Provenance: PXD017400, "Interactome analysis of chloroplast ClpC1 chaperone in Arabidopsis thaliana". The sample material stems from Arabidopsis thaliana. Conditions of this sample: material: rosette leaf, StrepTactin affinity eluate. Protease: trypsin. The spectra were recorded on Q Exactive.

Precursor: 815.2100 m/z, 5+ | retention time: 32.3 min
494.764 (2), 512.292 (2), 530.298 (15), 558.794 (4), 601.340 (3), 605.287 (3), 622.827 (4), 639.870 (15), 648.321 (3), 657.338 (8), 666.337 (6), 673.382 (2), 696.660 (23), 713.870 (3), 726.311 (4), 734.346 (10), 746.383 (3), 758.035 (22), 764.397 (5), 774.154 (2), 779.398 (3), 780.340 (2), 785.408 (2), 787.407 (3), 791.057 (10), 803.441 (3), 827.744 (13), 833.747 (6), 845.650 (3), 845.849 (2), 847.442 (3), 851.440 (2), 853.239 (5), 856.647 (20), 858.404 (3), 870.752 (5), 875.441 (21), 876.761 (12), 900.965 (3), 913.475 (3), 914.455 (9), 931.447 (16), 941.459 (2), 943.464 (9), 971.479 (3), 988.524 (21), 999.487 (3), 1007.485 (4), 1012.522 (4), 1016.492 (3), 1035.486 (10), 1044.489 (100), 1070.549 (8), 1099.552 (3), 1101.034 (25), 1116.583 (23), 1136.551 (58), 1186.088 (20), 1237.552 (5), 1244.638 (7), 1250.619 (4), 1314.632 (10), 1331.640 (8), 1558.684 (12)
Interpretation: NAQYRLELQQSLEQVALPEPRDQKGGDEDYAPGTQK, 0.90
Mods: none | Elemental formula: C174H275N51O62 | Theoretical neutral mass: 4070.9934 Da | Intensity explained: 77% | Bond coverage: 16 of 35 | Measured neutral mass: 4071.014 Da | Stretches of unproven order: N1-E7, P18-E19, P20-K24, G25-D29, P32-K36
Peaks accounted for: 494.764 b8++, 512.292 y5-H2O, 530.298 y5, 558.794 b9++, 601.340 y6, 622.827 b10++, 657.338 b11-H2O++, 666.337 b11++, 696.660 y19+++, 713.870 b12-H2O++, 734.346 y20+++, 758.035 y21+++, 764.397 y7, 787.407 b13++, 791.057 y22+++, 833.747 y23+++, 847.442 a7, 851.440 b14++, 858.404 b7-NH3, 875.441 b7, 876.761 y24+++, 900.965 b15++, 914.455 y25+++, 931.447 y17++, 943.464 y26+++, 988.524 b8, 1035.486 y19-H2O++, 1044.489 y19++, 1099.552 b9-NH3, 1101.034 y20++, 1116.583 b9, 1136.551 y21++, 1186.088 y22++, 1237.552 y12, 1244.638 b10, 1314.632 y24++